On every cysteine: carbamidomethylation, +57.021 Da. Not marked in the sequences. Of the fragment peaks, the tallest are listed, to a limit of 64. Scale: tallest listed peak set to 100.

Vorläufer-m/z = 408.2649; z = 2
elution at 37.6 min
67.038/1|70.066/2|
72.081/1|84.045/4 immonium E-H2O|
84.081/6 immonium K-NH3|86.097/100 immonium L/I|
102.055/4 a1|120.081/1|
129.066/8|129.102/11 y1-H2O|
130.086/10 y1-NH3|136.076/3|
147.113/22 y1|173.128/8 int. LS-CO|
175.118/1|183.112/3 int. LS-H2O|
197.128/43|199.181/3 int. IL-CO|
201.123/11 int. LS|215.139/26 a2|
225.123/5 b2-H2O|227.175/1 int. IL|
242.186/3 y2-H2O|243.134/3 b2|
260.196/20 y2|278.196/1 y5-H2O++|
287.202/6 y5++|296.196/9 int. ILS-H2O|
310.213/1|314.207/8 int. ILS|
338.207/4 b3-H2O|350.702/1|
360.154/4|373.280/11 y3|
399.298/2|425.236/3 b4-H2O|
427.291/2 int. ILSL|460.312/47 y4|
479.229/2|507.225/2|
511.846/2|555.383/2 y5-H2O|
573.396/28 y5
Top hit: EILSLLK
Chance of being right: 90%
Other contenders: ELLSLLK (5%)
Leucine and isoleucine cannot be told apart here.
Modified residues: none
Molecular formula: C38H70N8O11
Share of listed intensity explained: 83%
Backbone bonds with an ion: 5 of 6
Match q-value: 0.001
Observed mass: 814.515 Da
Residues the ladder does not order: E1-I2

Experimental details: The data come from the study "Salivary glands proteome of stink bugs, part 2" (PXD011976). The sample comes from Nezara viridula. Sample details: material: salivary glands; sex and stage: mature female; extract: soluble protein extract, trypsin digest. Digestion: trypsin. Mass spectrometer used: Q Exactive Plus.